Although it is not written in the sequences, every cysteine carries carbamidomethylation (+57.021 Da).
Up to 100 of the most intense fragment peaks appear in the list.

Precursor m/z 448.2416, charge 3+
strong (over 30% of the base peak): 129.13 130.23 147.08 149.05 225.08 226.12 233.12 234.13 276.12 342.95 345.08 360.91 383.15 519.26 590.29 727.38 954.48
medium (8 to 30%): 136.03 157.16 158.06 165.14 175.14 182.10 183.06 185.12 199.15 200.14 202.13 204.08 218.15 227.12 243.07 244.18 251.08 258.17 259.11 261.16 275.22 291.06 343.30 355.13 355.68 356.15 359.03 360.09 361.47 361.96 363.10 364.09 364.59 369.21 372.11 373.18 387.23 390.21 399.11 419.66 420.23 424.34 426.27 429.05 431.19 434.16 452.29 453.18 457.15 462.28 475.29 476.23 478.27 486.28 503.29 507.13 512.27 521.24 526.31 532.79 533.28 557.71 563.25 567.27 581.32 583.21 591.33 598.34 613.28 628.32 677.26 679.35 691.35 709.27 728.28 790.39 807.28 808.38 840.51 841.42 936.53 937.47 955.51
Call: IFQNIHSNLEK [almost certain]
Elemental formula: C60H95N17O18
Theoretical neutral mass: 1341.7041 Da
Precursor mass error: -0.8 ppm
Backbone bonds with an ion: 5 of 10
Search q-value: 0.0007
Protein match: Uncharacterized protein (Tery_3870, Q10XW5)
Position in protein: 66-76
Organism: Trichodesmium erythraeum
Precursor neutral mass: 1341.703 Da
Ion assignments: y5 at 590.29, y6 at 727.38, y1 at 147.08, y1-H2O at 129.13, y2 at 276.12, a2 at 233.12, y8 or b8 at 954.48, y2-H2O at 258.17, y6 isotope at 728.28, y7 or b7 at 840.51, y4 or b4 at 503.29, y4-NH3 or b4-NH3 at 486.28, y5 isotope at 591.33, b2 at 261.16

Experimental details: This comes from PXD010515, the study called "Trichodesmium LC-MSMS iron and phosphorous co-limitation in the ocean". The sample was obtained from Trichodesmium erythraeum IMS101. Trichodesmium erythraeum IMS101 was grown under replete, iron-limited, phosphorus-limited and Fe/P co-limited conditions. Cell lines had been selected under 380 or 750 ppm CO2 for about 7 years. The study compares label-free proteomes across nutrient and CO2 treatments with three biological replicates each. For digestion, trypsin was used. Instrument for these spectra: Orbitrap Fusion. Fragment tolerance: 0.5 m/z.